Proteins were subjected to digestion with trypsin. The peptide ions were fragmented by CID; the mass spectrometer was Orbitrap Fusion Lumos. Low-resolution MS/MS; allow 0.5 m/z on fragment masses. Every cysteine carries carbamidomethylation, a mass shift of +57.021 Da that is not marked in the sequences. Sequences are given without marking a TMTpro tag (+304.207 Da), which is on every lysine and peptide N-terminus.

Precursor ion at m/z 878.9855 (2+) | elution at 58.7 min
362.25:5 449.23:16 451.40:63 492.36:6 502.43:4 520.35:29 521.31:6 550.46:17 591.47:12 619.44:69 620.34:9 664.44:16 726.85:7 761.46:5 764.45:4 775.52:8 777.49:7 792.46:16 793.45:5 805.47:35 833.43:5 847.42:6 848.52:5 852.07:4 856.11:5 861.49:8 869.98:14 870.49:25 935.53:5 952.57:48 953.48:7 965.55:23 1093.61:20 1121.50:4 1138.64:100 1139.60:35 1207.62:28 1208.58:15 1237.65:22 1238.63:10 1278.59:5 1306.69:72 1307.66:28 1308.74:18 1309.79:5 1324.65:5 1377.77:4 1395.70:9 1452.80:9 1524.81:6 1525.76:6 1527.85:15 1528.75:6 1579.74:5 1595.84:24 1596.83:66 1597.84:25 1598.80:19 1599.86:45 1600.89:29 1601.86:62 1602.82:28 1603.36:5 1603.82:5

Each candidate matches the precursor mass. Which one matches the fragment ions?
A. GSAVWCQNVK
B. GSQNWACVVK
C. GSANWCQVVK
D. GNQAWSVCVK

A, namely GSAVWCQNVK. How many b and y ions does each candidate match? 18 for A, 8 for B, 12 for C and 8 for D.

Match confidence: 0.99
Peak labels: 362.25 b1; 449.23 b2; 451.40 y1; 492.36 a3; 502.43 b3-H2O; 520.35 b3; 521.31 b3 iso1; 550.46 y2; 591.47 a4; 619.44 b4; 620.34 b4 iso1; 664.44 y3; 775.52 y4-NH3; 777.49 a5; 792.46 y4; 793.45 y4 iso1; 805.47 b5; 869.98 precursor-H2O²⁺; 935.53 y5-NH3; 952.57 y5; 953.48 y5 iso1; 965.55 b6; 1093.61 b7; 1138.64 y6; 1139.60 y6 iso1; 1207.62 b8; 1208.58 b8 iso1; 1237.65 y7; 1238.63 y7 iso1; 1306.69 b9; 1307.66 b9 iso1; 1308.74 y8; 1309.79 y8 iso1; 1377.77 y9-H2O; 1395.70 y9